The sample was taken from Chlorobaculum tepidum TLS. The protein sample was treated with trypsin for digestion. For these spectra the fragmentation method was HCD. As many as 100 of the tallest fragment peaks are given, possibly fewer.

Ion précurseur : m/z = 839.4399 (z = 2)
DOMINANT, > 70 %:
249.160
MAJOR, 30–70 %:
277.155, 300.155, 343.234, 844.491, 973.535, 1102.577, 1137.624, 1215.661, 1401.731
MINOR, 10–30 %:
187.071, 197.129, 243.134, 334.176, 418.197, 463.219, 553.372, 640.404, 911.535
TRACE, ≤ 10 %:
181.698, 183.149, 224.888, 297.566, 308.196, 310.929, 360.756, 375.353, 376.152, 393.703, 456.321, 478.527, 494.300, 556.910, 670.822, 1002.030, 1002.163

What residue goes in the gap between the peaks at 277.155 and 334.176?
Between the peaks lies a gap of 57.021, matching glycine (G), for which the residue mass is 57.021.

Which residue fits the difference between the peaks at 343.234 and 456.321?
The step is 113.087; leucine or isoleucine (L/I) has residue mass 113.084 and matches it.

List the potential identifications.
YLGEIEEGFSPLPVK
Confidence in the match: 99%

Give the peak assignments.
249.160 a2 | 343.234 y3 | 1102.577 y10 | 1401.731 y13 | 973.535 y9 | 277.155 b2 | 300.155 internal-LGE | 844.491 y8 | 1215.661 y11 | 243.134 internal-EI | 553.372 y5 | 334.176 b3 | 640.404 y6 | 463.219 b4 | 197.129 internal-PV | 187.071 internal-GE | 308.196 internal-PLP | 456.321 y4

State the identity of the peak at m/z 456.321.
That peak, m/z 456.321, is y4: the last 4 residues (LPVK), charge 1+.

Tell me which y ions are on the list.
y3, y4, y5, y6, y8, y9, y10, y11 and y13.